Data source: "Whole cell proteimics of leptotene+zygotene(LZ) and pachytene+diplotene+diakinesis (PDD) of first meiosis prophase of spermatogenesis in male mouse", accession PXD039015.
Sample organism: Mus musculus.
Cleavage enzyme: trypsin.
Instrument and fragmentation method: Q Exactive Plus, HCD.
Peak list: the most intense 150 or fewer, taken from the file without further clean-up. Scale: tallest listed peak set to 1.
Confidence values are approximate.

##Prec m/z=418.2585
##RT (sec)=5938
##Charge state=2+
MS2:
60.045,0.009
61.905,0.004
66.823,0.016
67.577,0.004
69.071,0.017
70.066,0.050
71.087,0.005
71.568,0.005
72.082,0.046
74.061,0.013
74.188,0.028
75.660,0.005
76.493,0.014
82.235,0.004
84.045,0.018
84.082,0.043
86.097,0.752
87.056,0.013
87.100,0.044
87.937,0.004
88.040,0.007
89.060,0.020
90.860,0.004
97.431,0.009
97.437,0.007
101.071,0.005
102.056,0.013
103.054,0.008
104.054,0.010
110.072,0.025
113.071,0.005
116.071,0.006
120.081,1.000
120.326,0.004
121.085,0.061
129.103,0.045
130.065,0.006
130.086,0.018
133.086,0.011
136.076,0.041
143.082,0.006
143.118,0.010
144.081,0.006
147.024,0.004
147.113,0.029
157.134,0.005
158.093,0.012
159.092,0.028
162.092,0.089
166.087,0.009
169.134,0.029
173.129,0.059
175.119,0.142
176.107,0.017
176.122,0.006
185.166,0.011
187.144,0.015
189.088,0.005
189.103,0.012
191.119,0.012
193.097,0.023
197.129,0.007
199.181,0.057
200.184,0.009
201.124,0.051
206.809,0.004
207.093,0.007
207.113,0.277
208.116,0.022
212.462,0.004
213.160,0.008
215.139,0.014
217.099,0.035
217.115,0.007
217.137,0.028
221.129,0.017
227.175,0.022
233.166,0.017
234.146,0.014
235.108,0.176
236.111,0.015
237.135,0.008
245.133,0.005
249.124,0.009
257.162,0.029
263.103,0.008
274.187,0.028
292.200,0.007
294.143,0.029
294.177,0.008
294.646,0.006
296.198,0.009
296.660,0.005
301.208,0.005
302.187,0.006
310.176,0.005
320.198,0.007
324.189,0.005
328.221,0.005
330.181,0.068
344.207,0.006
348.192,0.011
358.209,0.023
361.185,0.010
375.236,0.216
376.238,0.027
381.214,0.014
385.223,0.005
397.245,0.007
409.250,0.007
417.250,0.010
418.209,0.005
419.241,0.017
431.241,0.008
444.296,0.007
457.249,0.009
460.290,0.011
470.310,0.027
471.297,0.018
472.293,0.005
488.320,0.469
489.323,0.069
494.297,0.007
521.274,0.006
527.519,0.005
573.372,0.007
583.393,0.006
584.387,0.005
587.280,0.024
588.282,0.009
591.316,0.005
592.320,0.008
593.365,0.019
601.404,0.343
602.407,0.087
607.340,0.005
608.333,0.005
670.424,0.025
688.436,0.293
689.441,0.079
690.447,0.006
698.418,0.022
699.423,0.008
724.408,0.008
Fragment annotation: 60.045 immonium S | 72.082 immonium V | 74.061 immonium T | 86.097 immonium L/I | 87.100 immonium L/I isotope | 120.081 immonium F | 121.085 immonium F isotope | 158.093 y1-NH3 | 173.129 int SI-CO | 175.119 y1 | 176.122 y1 isotope | 187.144 int LT-CO | 197.129 int LT-H2O | 199.181 int IL-CO | 200.184 int IL-CO isotope | 201.124 int SI | 207.113 a2 | 208.116 a2 isotope | 215.139 int LT | 217.099 b2-H2O | 227.175 int IL | 235.108 b2 | 236.111 b2 isotope | 257.162 y2-NH3 | 274.187 y2 | 292.200 y5-H2O++ | 301.208 y5++ | 320.198 a3 | 328.221 int ILT | 330.181 b3-H2O | 348.192 b3 | 358.209 y3-NH3 | 375.236 y3 | 376.238 y3 isotope | 409.250 parent-H2O++ | 470.310 y4-H2O | 471.297 y4-NH3 | 488.320 y4 | 489.323 y4 isotope | 583.393 y5-H2O | 601.404 y5 | 602.407 y5 isotope | 670.424 y6-H2O | 688.436 y6 | 689.441 y6 isotope | 690.447 y6 2nd isotope
Peptide call: FSILTVR
Estimated confidence: confident, 99%
Modified residues: none
Formula: C39H66N10O10
Theoretical neutral mass: 834.4963 Da
Precursor mass error: +7.3 ppm
Share of listed intensity explained: 79%
Bonds covered: 6 of 6
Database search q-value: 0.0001
Likely also present: LMVIFSK (2+, m/z 419.25): 147.113 y1 | 234.146 y2 | 245.133 b2 | 381.214 y3 | 494.297 y4 | 593.365 y5 | 724.408 y6